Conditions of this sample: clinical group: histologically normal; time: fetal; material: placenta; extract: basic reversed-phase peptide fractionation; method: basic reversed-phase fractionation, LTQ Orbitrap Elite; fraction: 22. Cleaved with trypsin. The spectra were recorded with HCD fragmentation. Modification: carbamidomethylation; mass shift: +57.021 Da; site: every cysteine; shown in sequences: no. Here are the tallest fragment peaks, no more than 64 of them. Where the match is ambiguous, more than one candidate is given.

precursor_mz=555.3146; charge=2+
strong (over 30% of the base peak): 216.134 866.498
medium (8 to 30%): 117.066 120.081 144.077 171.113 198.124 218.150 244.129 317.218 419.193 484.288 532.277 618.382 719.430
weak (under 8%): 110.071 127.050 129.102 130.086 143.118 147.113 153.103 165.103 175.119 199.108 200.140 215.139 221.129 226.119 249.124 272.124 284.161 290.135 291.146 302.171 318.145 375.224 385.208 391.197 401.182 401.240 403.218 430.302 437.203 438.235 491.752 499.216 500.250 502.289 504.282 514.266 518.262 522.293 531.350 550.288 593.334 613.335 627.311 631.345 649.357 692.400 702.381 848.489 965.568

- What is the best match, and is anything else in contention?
  1) [Carbamyl]-SIFTSTIVAK: 0.99

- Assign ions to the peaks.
  147.113 y1, 218.150 y2, 317.218 y3, 430.302 y4, 531.350 y5, 618.382 y6, 719.430 y7, 866.498 y8, 244.129 b2, 391.197 b3, 129.102 y1-H2O, 130.086 y1-NH3, 200.140 y2-H2O, 848.489 y8-H2O, 226.119 b2-H2O, 216.134 a2, 143.118 int. VA-CO, 171.113 int. VA, 215.139 int. TI, 221.129 int. FT-CO, 249.124 int. FT, 272.124 int. TST-H2O, 284.161 int. STI-H2O, 290.135 int. TST, 302.171 int. STI, 401.240 int. STIV, 403.218 int. TSTI, 437.203 int. FTST, 120.081 immonium F

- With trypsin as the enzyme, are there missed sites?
  There are none.

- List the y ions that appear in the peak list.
  y1, y2, y3, y4, y5, y6, y7 and y8.

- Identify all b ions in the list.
  b2 and b3.

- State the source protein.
  Solute carrier family 22 member 12 (SLC22A12, Q96S37), residues 125 to 134.